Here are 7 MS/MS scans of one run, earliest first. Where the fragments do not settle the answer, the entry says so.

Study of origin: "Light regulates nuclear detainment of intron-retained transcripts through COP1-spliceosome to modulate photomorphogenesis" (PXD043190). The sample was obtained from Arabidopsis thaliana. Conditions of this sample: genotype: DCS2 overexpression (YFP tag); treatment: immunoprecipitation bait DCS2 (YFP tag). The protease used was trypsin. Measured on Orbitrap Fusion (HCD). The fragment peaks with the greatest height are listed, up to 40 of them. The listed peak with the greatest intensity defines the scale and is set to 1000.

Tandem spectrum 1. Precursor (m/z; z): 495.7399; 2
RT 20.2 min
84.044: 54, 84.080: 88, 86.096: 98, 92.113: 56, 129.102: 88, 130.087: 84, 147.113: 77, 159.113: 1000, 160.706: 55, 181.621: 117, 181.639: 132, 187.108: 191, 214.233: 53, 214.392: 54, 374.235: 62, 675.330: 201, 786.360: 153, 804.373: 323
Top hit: SVEGEDNLK, probability 85%; else anything else, probability 15%
Fragment annotation: 147.11 is y1; 374.24 is y3; 675.33 is y6; 804.37 is y7; 187.11 is b2; 129.10 is y1-18; 130.09 is y1-17; 786.36 is y7-18; 159.11 is a2; 84.04 is immonium E-18; 84.08 is immonium K-17; 86.10 is immonium L/I

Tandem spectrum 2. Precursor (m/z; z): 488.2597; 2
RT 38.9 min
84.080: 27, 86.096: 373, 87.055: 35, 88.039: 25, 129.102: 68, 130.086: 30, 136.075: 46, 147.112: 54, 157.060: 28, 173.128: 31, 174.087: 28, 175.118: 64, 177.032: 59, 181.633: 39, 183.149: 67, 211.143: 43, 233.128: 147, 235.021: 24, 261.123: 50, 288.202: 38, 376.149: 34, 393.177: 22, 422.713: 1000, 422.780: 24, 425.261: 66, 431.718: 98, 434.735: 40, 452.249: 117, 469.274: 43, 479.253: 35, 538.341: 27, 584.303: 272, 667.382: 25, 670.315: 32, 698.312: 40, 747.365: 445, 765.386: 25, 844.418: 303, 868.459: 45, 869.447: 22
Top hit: no confident match

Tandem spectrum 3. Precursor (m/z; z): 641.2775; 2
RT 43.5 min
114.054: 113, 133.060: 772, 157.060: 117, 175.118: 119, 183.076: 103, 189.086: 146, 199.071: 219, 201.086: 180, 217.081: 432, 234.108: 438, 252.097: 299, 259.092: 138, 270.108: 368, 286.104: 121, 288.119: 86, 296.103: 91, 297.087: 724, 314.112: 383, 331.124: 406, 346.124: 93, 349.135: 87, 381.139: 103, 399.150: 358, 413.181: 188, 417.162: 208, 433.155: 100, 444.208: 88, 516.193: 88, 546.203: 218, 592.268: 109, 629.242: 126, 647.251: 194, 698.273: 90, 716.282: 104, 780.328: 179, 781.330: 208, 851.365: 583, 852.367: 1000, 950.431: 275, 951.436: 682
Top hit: unknown

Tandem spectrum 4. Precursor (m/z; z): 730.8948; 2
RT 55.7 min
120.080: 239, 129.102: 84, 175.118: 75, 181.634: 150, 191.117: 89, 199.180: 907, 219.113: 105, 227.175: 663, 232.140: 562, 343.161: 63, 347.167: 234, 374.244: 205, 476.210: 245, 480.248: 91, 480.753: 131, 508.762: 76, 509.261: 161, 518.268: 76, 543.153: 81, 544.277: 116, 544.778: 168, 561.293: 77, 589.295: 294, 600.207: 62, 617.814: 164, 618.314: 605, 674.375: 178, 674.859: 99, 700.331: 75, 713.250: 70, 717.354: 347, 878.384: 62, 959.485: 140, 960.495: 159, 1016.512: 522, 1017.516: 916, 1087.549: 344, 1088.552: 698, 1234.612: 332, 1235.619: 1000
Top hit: LIFAGK(gg)QLEDGR, probability 99%
Fragment annotation: 175.12 is y1; 232.14 is y2; 347.17 is y3; 476.21 is y4; 589.30 is y5; 717.35 is y6; 959.49 is y7; 480.25 is y7(2+); 1016.51 is y8; 508.76 is y8(2+); 1087.55 is y9; 544.28 is y9(2+); 1234.61 is y10; 617.81 is y10(2+); 227.18 is b2; 374.24 is b3; 700.33 is y6-17; 199.18 is a2; 191.12 is internal FA-28; 219.11 is internal FA; 518.27 is internal FAGK(gg); 120.08 is immonium F; 960.50 is y7 iso1

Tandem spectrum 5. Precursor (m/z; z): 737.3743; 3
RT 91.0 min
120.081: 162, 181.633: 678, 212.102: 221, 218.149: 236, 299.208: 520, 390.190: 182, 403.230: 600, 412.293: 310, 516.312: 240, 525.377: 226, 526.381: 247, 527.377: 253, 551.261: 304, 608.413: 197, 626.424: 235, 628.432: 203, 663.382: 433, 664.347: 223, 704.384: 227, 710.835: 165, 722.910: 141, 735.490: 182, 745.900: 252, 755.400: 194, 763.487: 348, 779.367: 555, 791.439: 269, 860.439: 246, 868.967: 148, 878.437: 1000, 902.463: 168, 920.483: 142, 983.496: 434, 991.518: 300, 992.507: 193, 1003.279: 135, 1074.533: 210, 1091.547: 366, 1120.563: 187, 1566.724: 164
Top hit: unassigned
A peptide near this m/z would explain some peaks: LGEHNIDVLEGNEQFINAAK, 3+, precursor 737.71. Ions: 218.15 is y2; 403.23 is y4; 516.31 is y5; 551.26 is b5; 663.38 is y6; 779.37 is b7; 791.44 is y7; 878.44 is b8; 920.48 is y8; 991.52 is b9; 1091.55 is y10; 1120.56 is b10

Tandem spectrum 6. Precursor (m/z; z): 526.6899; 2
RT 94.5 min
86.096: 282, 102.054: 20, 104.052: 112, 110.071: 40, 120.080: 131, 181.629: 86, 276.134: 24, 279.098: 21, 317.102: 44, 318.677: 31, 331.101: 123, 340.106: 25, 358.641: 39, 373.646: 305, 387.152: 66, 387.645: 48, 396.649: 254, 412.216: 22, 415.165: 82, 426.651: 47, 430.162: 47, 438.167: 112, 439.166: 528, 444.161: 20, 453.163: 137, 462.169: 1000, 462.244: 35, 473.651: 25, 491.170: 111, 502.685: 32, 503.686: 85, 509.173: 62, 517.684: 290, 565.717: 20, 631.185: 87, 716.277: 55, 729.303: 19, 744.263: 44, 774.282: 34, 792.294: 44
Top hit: unassigned

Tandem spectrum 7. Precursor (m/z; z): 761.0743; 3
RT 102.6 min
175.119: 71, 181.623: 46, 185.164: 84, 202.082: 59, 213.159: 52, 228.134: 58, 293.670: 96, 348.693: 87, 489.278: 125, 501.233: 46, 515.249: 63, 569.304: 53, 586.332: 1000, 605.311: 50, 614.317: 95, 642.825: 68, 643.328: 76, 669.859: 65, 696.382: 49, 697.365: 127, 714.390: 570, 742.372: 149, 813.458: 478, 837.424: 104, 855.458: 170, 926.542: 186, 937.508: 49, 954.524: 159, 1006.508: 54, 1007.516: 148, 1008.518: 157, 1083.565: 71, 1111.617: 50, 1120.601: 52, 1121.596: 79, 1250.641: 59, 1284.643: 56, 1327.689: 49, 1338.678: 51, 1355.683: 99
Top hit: unidentified